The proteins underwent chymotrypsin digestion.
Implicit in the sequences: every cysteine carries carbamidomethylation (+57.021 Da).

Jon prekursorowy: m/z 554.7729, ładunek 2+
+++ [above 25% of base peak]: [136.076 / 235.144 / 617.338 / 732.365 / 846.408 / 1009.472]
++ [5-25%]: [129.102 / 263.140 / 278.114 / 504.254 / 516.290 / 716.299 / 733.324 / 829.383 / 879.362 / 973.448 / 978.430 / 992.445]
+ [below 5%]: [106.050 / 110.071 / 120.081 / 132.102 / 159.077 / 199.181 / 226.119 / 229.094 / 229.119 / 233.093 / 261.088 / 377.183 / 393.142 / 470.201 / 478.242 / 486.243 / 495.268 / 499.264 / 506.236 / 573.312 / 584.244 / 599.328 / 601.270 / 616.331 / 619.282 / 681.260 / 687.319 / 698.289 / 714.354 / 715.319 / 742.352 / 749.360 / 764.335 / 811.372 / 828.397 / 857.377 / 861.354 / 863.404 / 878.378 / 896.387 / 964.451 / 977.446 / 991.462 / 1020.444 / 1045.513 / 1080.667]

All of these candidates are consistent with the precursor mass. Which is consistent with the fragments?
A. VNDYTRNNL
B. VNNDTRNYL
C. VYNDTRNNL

Result: C, VYNDTRNNL. For the b and y ions, the match counts are 7 for A, 3 for B and 11 for C.

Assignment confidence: 99%
Fragment assignments: 132.102 = y1; 136.076 = imm. Y; 229.094 = internal-NN; 229.119 = y2-NH3; 235.144 = a2; 263.140 = b2; 278.114 = internal-YN; 377.183 = b3; 393.142 = internal-YND; 486.243 = internal-TRNN; 499.264 = y4-NH3; 516.290 = y4; 599.328 = y5-H2O; 617.338 = y5; 714.354 = y6-H2O; 732.365 = y6; 749.360 = b6; 828.397 = y7-H2O; 829.383 = y7-NH3; 846.408 = y7; 863.404 = b7; 977.446 = b8; 991.462 = y8-H2O; 992.445 = y8-NH3; 1009.472 = y8